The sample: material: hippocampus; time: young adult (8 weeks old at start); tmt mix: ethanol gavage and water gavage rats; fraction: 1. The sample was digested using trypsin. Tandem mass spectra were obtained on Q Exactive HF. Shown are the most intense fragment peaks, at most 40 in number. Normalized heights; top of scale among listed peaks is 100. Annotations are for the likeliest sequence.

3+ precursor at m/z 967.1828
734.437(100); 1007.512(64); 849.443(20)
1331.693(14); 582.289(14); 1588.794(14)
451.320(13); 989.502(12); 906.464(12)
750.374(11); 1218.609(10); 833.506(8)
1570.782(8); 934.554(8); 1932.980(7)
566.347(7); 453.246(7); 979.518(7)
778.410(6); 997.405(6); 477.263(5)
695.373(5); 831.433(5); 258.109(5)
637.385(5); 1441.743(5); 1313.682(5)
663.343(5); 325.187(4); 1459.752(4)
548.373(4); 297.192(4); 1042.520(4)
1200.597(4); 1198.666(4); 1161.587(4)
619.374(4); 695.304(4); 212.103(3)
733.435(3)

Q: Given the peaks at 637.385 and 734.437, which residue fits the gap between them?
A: The gap amounts to 97.052; the matching residue is proline (P) at residue mass 97.053.

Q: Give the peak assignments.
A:
| m/z | ion |
|---|---|
| 451.32 | y1 +K[TMTpro] |
| 566.35 | y2 +D |
| 637.39 | y3 +A |
| 734.44 | y4 +P |
| 833.51 | y5 +V |
| 934.55 | y6 +T |
| 1198.67 | y8 +TY |
| 477.26 | b2 +[TMTpro]-GD |
| 663.34 | b3 +W |
| 750.37 | b4 +S |
| 849.44 | b5 +V |
| 906.46 | b6 +G |
| 1007.51 | b7 +T |
| 1161.59 | b9 +PG |
| 1218.61 | b10 +G |
| 1331.69 | b11 +I |
| 1459.75 | b12 +Q |
| 1588.79 | b13 +E |
| 619.37 | y3-H2O |
| 831.43 | b5-H2O |
| 989.50 | b7-H2O |
| 1200.60 | b10-H2O |
| 1313.68 | b11-H2O |
| 1441.74 | b12-H2O |
| 1570.78 | b13-H2O |
| 979.52 | a7 |
| 212.10 | int PGG |
| 258.11 | int QE |
| 325.19 | int PGGI |
| 453.25 | int PGGIQ |
| 582.29 | int PGGIQE |

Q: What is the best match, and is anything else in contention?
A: [TMTpro]-GDWSVGTPGGIQEITYTVPADK[TMTpro]
Certainty: 99%

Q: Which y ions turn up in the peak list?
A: y1, y2, y3, y4, y5, y6 and y8.

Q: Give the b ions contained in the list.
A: b2, b3, b4, b5, b6, b7, b9, b10, b11, b12 and b13.

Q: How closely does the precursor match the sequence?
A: Compared with the calculated m/z (967.1826), the error amounts to +0.2 ppm.

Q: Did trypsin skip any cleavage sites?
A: Zero missed sites.